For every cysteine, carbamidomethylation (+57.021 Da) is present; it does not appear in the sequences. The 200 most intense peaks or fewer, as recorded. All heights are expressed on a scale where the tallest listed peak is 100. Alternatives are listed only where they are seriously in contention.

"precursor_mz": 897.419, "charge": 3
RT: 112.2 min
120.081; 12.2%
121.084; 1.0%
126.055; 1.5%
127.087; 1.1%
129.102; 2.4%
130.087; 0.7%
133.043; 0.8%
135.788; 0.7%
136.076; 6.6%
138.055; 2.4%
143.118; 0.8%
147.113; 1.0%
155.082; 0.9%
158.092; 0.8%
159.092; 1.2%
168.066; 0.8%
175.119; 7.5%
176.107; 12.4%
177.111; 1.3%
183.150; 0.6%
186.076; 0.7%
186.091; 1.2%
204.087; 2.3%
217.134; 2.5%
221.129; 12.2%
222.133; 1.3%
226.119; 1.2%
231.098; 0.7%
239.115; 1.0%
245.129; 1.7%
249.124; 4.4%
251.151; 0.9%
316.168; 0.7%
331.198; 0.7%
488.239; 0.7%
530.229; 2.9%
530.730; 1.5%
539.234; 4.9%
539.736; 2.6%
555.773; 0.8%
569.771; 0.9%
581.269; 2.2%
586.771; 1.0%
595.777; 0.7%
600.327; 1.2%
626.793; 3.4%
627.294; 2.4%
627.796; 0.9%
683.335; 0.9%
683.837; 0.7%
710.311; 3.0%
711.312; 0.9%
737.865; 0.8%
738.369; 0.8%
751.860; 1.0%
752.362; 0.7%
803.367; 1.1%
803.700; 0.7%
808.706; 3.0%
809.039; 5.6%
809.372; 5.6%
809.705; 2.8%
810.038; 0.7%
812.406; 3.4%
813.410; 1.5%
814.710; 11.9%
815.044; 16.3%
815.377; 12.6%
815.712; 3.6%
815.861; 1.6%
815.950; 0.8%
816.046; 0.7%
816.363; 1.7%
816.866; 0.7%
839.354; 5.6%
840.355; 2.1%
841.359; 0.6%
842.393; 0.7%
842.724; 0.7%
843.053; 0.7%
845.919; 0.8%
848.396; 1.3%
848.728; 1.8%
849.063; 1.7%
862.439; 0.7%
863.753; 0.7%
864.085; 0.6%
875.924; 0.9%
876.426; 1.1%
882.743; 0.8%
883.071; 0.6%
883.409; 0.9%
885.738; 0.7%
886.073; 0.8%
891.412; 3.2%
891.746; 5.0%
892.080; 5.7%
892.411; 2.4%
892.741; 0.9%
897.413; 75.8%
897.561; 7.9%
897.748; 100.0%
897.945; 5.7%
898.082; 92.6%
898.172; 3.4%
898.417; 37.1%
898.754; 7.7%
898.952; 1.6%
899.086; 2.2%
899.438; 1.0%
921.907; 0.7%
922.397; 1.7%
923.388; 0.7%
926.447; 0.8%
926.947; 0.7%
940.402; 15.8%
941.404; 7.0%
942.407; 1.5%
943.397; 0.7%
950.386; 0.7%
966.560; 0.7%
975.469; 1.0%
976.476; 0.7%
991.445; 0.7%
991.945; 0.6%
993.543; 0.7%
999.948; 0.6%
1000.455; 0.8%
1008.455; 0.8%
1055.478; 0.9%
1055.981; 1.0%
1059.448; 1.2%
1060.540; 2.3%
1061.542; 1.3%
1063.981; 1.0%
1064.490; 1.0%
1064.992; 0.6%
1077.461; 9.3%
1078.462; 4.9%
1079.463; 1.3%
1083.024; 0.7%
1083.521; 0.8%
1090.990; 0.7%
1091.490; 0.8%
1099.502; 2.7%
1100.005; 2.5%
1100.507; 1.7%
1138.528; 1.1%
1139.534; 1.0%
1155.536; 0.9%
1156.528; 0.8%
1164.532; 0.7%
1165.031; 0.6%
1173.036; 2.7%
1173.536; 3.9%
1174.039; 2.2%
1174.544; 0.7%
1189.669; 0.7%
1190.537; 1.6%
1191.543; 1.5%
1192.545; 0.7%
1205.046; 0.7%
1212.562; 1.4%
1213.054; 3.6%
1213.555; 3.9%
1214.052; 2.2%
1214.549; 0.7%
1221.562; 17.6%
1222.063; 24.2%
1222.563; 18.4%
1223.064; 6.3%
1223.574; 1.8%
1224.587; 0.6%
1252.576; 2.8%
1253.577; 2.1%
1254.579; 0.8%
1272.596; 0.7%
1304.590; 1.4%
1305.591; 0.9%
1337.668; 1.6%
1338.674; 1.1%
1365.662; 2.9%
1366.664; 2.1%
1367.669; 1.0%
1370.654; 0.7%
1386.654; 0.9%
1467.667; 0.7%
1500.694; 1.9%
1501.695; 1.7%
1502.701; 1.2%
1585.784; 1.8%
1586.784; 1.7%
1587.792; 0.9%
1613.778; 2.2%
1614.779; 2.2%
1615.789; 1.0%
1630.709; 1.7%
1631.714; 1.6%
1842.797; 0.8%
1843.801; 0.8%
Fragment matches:
175.119,y1
581.269,y4
710.311,y5
839.354,y6
940.402,y7
1077.461,y8
539.234,y8++
1190.537,y9
595.777,y9++
1304.590,y10
1630.709,y12
815.861,y12++
1842.797,y14
921.907,y14++
999.948,y15++
1063.981,y16++
1099.502,y17++
1173.036,y18++
1221.562,y19++
814.710,y19+++
848.396,y20+++
249.124,b2
1386.654,b11
1500.694,b12
1613.778,b13
875.924,b14++
926.447,b15++
158.092,y1-NH3
922.397,y7-H2O
1059.448,y8-H2O
530.229,y8-H2O++
586.771,y9-H2O++
991.445,y15-NH3++
1090.990,y17-NH3++
1164.532,y18-NH3++
1212.562,y19-H2O++
1213.054,y19-NH3++
221.129,a2
1585.784,a13
891.412,prec-H2O+++
897.413,prec+++
217.134,PF-CO internal
231.098,TE internal
239.115,HT internal
245.129,PF internal
251.151,LH internal
316.168,PFA internal
600.327,PFAQR internal
120.081,immonium F
136.076,immonium Y
121.084,immonium F M+1
222.133,a2 M+1
530.730,y8-H2O++ M+1
539.736,y8++ M+1
711.312,y5 M+1
815.044,y19+++ M+1
815.377,y19+++ M+2
815.712,y19+++ M+3
816.363,y12++ M+1
816.866,y12++ M+2
840.355,y6 M+1
841.359,y6 M+2
848.728,y20+++ M+1
849.063,y20+++ M+2
876.426,b14++ M+1
891.746,prec-H2O+++ M+1
892.080,prec-H2O+++ M+2
892.411,prec-H2O+++ M+3
897.748,prec+++ M+1
898.082,prec+++ M+2
898.417,prec+++ M+3
926.947,b15++ M+1
941.404,y7 M+1
942.407,y7 M+2
991.945,y15-NH3++ M+1
1000.455,y15++ M+1
1064.490,y16++ M+1
1064.992,y16++ M+2
1078.462,y8 M+1
1079.463,y8 M+2
1091.490,y17-NH3++ M+1
1100.005,y17++ M+1
1100.507,y17++ M+2
1165.031,y18-NH3++ M+1
1173.536,y18++ M+1
1174.039,y18++ M+2
1174.544,y18++ M+3
1191.543,y9 M+1
1192.545,y9 M+2
1213.555,y19-NH3++ M+1
1214.052,y19-NH3++ M+2
1214.549,y19-NH3++ M+3
1222.063,y19++ M+1
1222.563,y19++ M+2
1223.064,y19++ M+3
1305.591,y10 M+1
1501.695,b12 M+1
1502.701,b12 M+2
1586.784,a13 M+1
1587.792,a13 M+2
1614.779,b13 M+1
1615.789,b13 M+2
1631.714,y12 M+1
1843.801,y14 M+1
Candidates, best first:
  FTPFAQRPDYYNLHTEENYER (99%)
Intensity explained: 81%
Backbone bonds with an ion: 16 of 20
Residues the ladder does not order: P8-D9, N18-E20

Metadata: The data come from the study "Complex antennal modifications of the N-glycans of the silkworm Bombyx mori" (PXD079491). Origin (species): Bombyx mori. Sample details: extract: HILIC glycopeptide enrichment, trypsin in-solution digest. Digestion: trypsin. Data were collected with HCD fragmentation on Q Exactive HF.